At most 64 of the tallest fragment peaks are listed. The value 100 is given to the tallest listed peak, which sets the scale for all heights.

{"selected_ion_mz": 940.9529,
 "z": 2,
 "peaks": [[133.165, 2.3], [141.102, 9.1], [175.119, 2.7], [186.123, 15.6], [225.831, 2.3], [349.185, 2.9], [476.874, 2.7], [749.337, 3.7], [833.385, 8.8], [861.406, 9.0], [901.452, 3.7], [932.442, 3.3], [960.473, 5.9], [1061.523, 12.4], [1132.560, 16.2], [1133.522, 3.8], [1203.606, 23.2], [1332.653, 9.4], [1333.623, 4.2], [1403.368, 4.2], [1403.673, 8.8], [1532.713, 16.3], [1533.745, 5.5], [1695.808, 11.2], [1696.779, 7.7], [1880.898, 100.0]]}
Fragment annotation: 175.12 y1; 861.41 y8; 960.47 y9; 1061.52 y10; 1132.56 y11; 1203.61 y12; 1332.65 y13; 1403.67 y14; 1532.71 y15; 186.12 b1; 349.19 b2; 749.34 b6; 932.44 p-NH3++; 1880.90 p
Candidate: (cam)-KYEAEAATVTEAVNGDR
Match confidence: 0.70
Next best: K(cam)YEAEAATVTEAVNGDR [0.20]
The peaks do not settle the modification site.

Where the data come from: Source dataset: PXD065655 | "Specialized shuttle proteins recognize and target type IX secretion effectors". The sample derives from Flavobacterium johnsoniae. The sample: strain: CJ1827 (streptomycin-resistant derivative of ATCC 17061); material: cell lysate; medium: Casitone Yeast Extract (CYE); extract: anti-GFP co-immunoprecipitation after DSSO cross-linking. The peptides come from proteins digested with trypsin. Acquisition instrument: Q Exactive Plus. Note that fragments of known charge are reported as if singly charged.